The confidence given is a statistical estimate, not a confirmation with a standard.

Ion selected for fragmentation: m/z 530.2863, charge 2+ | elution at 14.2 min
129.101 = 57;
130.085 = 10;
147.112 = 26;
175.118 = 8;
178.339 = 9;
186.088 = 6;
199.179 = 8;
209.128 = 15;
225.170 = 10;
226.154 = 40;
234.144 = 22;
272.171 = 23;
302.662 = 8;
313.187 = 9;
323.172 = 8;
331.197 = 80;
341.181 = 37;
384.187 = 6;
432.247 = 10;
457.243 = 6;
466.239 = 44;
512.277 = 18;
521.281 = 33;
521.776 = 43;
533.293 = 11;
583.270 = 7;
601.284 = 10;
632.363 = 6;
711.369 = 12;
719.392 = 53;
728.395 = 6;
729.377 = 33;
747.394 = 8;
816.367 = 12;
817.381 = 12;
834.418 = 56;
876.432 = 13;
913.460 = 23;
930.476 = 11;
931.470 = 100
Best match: KPN(+0.98)SVTTPSK, probability 99%
Calculated monoisotopic mass: 1058.5608 Da; Precursor error: -2.6 ppm; Observed mass: 1058.558 Da
Peak identities:
129.10 → y1-H2O
130.09 → y1-NH3
147.11 → y1
209.13 → b2-NH3
226.15 → b2
234.14 → y2
313.19 → a3
323.17 → b3-H2O
331.20 → y3
341.18 → b3
432.25 → y4
466.24 → y9 2+
521.28 → precursor-H2O 2+
521.78 → precursor-NH3 2+
533.29 → y5
601.28 → internal PN(+0.98)SVTT
632.36 → y6
711.37 → b7-H2O
719.39 → y7
729.38 → b7
834.42 → y8
913.46 → b9
931.47 → y9

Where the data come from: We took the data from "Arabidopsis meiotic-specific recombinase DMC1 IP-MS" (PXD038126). organism=Arabidopsis thaliana. Experimental condition: treatment: anti-FLAG immunoprecipitation. The proteins had been digested by trypsin. Precursors were fragmented using HCD; instrument: Orbitrap Fusion Lumos.